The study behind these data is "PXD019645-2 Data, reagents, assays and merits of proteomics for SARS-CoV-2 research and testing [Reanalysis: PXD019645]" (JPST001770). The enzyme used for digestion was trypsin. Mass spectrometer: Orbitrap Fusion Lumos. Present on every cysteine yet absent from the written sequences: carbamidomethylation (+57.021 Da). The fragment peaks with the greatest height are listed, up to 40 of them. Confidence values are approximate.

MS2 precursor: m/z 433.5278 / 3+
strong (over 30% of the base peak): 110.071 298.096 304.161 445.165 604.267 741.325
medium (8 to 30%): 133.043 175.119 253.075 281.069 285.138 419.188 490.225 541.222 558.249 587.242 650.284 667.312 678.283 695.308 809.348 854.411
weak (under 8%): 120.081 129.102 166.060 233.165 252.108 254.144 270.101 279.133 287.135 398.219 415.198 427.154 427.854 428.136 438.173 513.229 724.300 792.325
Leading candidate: CHFIHNADER
How sure: confident
Modifications: only the fixed ones
Formula: C54H79N19O17S
Theoretical neutral mass: 1297.5622 Da
Precursor error: -0.5 ppm
Cleavages seen: 8 of 9
Stretches of unproven order: C1-H2
Explained peaks: imm. H 110.071; imm. F 120.081; a1 133.043; y1 175.119; int. HN 252.108; a2 270.101; y2-NH3 287.135; b2 298.096; y2 304.161; int. HFI 398.219; y3 419.188; b3-H2O 427.154; prec-NH3+++ 427.854; int. HNAD 438.173; b3 445.165; y4 490.225; b4 558.249; y5-NH3 587.242; y5 604.267; a5 667.312; b5 695.308; y6-NH3 724.300; y6 741.325; b6-NH3 792.325; b6 809.348; y7 854.411